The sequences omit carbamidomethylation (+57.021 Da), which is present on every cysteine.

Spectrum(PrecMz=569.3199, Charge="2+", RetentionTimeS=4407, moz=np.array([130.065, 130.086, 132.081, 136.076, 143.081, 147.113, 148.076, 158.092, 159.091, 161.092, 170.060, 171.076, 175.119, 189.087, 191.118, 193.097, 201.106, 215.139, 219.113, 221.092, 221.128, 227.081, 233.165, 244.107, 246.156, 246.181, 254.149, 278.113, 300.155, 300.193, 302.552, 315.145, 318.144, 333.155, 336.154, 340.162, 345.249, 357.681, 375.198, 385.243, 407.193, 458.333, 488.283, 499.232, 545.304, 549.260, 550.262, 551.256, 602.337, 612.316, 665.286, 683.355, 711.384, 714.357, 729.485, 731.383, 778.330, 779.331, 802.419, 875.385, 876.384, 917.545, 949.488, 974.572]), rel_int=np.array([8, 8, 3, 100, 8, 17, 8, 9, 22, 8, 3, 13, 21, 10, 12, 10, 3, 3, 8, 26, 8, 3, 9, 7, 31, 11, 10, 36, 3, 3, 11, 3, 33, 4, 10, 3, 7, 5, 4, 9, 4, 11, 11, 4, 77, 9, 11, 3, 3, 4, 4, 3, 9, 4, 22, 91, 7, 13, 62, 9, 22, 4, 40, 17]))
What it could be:
  YGGMGTILVVK (prob. 0.99)
PTMs: none
Intensity explained: 29%
Cleavages seen: 8 of 10
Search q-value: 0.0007
Protein match: Mannose-1-phosphate guanyltransferase alpha-B (KK1_031367, A0A151RWS1)
Position in protein: 138-148
Residues the ladder does not order: G5-I7
What each peak is: 136.076 immonium Y | 278.113 b3+ | 221.092 b2+ | 729.485 y7+ | 147.113 y1+ | 974.572 y10+ | 246.181 y2+ | 458.333 y4+ | 193.097 a2+ | 385.243 internal GTIL | 130.086 y1-NH3+ | 345.249 y3+ | 917.545 y9+
Another precursor seems to contribute: STFAWGLEAR [z=2] - 175.119 y1+ | 189.087 b2+ | 246.156 y2+ | 336.154 b3+ | 375.198 y3+ | 407.193 b4+ | 488.283 y4+ | 545.304 y5+ | 731.383 y6+ | 802.419 y7+ | 949.488 y8+

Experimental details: Sample species: Cajanus cajan. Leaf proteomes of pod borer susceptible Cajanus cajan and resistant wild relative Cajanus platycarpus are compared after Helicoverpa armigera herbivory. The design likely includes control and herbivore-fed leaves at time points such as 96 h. Digestion: trypsin. Spectra were acquired on Q Exactive HF.